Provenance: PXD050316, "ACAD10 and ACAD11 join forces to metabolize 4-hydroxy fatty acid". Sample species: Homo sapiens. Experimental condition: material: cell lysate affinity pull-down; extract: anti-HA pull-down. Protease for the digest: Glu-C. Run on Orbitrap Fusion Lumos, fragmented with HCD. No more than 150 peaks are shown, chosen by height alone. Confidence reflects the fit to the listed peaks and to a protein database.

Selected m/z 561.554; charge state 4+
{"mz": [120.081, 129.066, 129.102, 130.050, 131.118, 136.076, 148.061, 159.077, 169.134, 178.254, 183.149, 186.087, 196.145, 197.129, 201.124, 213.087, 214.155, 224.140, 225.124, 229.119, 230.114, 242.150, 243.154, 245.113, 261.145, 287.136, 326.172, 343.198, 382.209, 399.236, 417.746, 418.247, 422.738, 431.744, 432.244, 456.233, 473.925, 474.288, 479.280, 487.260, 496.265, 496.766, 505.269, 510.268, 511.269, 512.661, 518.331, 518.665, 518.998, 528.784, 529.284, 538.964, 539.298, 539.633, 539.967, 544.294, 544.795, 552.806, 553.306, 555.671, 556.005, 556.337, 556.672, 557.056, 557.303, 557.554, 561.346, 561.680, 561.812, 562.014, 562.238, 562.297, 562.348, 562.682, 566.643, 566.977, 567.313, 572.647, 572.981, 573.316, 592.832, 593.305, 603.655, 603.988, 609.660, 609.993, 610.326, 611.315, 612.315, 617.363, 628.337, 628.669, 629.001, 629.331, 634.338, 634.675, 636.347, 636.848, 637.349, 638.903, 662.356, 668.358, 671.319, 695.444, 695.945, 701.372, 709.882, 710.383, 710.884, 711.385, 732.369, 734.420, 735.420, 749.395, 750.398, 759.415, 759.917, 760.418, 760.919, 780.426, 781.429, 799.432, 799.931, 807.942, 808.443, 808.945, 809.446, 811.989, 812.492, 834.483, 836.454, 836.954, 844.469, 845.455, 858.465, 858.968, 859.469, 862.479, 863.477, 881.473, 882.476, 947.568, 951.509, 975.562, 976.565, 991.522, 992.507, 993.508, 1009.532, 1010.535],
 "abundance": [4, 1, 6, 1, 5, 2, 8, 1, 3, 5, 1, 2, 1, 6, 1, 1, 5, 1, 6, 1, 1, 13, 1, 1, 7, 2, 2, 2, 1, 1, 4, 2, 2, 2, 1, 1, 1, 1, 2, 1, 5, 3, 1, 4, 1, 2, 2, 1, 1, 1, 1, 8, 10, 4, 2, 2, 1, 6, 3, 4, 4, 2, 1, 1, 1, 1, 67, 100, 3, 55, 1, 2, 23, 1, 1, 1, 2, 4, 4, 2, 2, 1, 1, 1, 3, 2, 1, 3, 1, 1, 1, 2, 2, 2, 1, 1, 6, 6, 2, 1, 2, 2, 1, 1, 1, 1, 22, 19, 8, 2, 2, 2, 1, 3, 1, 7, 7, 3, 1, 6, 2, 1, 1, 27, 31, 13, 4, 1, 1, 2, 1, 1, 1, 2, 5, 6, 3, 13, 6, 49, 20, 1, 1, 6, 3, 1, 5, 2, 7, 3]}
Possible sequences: {"QLTGQTPVFSKARYTVRSFG": 0.90}
Modified residues: none; Monoisotopic mass: 2242.1859 Da; Matched intensity: 34%; Backbone bonds with an ion: 9 of 19; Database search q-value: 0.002; From protein: Large ribosomal subunit protein uL5 (RPL11, P62913); Species: Homo sapiens; Measured neutral mass: 2242.187 Da; Stretches of unproven order: Q1-L2, G4-Q5, A12-G20
Peak identities:
120.081 → imm F
136.076 → imm Y
214.155 → a2
224.140 → b2-H2O
225.124 → b2-NH3
242.150 → b2
243.154 → b2 isotope
287.136 → internal TGQ
326.172 → b3-NH3
343.198 → b3
382.209 → b4-H2O
510.268 → b5-H2O
511.269 → b5-H2O isotope
528.784 → y9²⁺
529.284 → y9²⁺ isotope
538.964 → y14³⁺
539.298 → y14³⁺ isotope
539.633 → y14³⁺ 2nd isotope
539.967 → y14³⁺ 3rd isotope
557.056 → parent-H2O⁴⁺
557.303 → parent-NH3⁴⁺
557.554 → parent-NH3⁴⁺ isotope
572.647 → y15³⁺
572.981 → y15³⁺ isotope
573.316 → y15³⁺ 2nd isotope
592.832 → y10²⁺
611.315 → b6-H2O
612.315 → b6-H2O isotope
634.338 → y17³⁺
634.675 → y17³⁺ isotope
636.347 → y11²⁺
636.848 → y11²⁺ isotope
637.349 → y11²⁺ 2nd isotope
701.372 → y12-NH3²⁺
709.882 → y12²⁺
710.383 → y12²⁺ isotope
710.884 → y12²⁺ 2nd isotope
711.385 → y12²⁺ 3rd isotope
759.415 → y13²⁺
759.917 → y13²⁺ isotope
760.418 → y13²⁺ 2nd isotope
760.919 → y13²⁺ 3rd isotope
780.426 → b14-H2O²⁺
799.432 → y14-NH3²⁺
799.931 → y14-NH3²⁺ isotope
807.942 → y14²⁺
808.443 → y14²⁺ isotope
808.945 → y14²⁺ 2nd isotope
809.446 → y14²⁺ 3rd isotope
858.465 → y15²⁺
858.968 → y15²⁺ isotope
859.469 → y15²⁺ 2nd isotope